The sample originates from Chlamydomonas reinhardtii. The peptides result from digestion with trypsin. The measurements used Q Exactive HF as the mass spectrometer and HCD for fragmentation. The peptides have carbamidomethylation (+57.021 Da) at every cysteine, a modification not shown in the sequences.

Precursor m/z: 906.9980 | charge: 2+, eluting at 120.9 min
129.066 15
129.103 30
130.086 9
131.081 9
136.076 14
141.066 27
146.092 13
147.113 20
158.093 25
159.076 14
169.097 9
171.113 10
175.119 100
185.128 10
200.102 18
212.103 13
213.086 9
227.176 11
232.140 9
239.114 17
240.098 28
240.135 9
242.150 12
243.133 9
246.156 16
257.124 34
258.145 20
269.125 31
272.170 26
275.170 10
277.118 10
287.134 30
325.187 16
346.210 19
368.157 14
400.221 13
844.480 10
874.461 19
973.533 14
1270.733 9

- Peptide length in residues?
  17 residues in total.

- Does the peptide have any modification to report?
  No, none.

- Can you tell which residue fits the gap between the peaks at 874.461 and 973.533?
  Delta = 99.072; match: valine (V) (residue mass 99.068).

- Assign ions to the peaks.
  147.11 = y1 +K, 275.17 = y2 +Q, 346.21 = y3 +A, 874.46 = y8, 973.53 = y9 +V, 1270.73 = y12 +LAL, 159.08 = b2 +GT, 287.13 = b3 +Q, 129.10 = y1-H2O, 130.09 = y1-NH3, 258.15 = y2-NH3, 141.07 = b2-H2O, 269.13 = b3-H2O, 131.08 = a2, 400.22 = internal SAQL

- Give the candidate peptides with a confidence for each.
  GTQQQLALVSAQLEAQK - 99%

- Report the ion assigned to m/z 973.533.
  The peak at m/z 973.533 is y9: the last 9 residues (VSAQLEAQK), charge 1+.

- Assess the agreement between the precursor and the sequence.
  m/z calculated: 906.9943. Resulting error: +4.0 ppm.

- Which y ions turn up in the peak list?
  y1, y2, y3, y8, y9 and y12.